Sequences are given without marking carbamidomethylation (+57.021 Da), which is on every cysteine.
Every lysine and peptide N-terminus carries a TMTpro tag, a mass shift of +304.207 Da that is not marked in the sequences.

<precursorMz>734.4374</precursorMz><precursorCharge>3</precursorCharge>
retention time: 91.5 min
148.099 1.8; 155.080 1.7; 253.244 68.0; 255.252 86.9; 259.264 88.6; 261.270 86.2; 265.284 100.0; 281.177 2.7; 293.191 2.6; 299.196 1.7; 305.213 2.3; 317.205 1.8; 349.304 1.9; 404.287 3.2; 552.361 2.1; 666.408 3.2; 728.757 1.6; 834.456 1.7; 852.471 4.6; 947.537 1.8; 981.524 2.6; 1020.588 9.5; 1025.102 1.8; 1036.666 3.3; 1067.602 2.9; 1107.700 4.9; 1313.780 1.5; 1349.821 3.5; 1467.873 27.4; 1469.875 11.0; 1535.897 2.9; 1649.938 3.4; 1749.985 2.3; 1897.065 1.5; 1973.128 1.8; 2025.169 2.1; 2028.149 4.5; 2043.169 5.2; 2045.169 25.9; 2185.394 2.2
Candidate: GKLEALEGENTK - 0.90
Monoisotopic mass: 2200.2885 Da; Mass error: +0.9 ppm; Observed mass: 2200.290 Da; Order taken from the database: G1-E4, G8-E9, T11-K12
Fragment matches: 305.213 (cleaved tag), 552.361 (y2), 666.408 (y3), 728.757 (prec-NH3^3+), 834.456 (y5-H2O), 852.471 (y5), 981.524 (y6), 1036.666 (b4), 1107.700 (b5), 1349.821 (b7), 1535.897 (b9), 1649.938 (b10)

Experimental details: Source species: Cricetulus griseus. Recorded for this sample: run type: fraction series; strain: CHO-K1 GS; material: cells; extract: tryptic peptides, high pH reversed-phase fraction; fraction: fraction 3. The digest was prepared with trypsin. Mass spectrometer used: timsTOF Pro.